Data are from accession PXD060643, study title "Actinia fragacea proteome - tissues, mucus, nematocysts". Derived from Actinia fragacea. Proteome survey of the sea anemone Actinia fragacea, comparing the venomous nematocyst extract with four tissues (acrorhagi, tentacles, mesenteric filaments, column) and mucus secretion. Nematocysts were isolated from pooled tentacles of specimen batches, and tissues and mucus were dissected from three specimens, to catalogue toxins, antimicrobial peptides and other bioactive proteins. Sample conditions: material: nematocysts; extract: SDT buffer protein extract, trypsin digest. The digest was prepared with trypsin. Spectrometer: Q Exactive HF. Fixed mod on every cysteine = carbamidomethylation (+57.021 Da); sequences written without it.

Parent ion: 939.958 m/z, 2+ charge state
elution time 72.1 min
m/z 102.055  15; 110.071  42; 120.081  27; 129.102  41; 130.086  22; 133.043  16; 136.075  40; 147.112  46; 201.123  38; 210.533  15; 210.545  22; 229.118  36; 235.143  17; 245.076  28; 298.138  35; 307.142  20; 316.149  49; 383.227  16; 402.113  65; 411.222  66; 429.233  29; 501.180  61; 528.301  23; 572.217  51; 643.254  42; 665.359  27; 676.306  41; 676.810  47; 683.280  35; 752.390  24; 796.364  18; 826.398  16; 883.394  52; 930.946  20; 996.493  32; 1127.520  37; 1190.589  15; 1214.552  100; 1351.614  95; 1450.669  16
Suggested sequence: DLSLVHSMISLGSCTMK - very strong, 99%
Modified residues: only the fixed ones | Molecular formula: C78H135N21O26S3 | Backbone bonds with an ion: 10 of 16 | Protein: Glycine cleavage system P protein (LOC116297113, A0A6P8I0T1) | Location: 551-567 | Order not shown by the fragments: D1-L2, M8-I9, G12-M16
Marked peaks: 110.071 [immonium H], 129.102 [y1-H2O], 130.086 [y1-NH3], 133.043 [immonium C(cam)], 147.112 [y1], 201.123 [a2], 229.118 [b2], 298.138 [b3-H2O], 316.149 [b3], 411.222 [b4-H2O], 429.233 [b4], 528.301 [b5], 665.359 [b6], 676.306 [y12^2+], 676.810 [y12^2+ iso1], 683.280 [y6], 752.390 [b7], 796.364 [y7], 883.394 [y8], 930.946 [p-H2O^2+], 1127.520 [y10], 1214.552 [y11], 1351.614 [y12], 1450.669 [y13]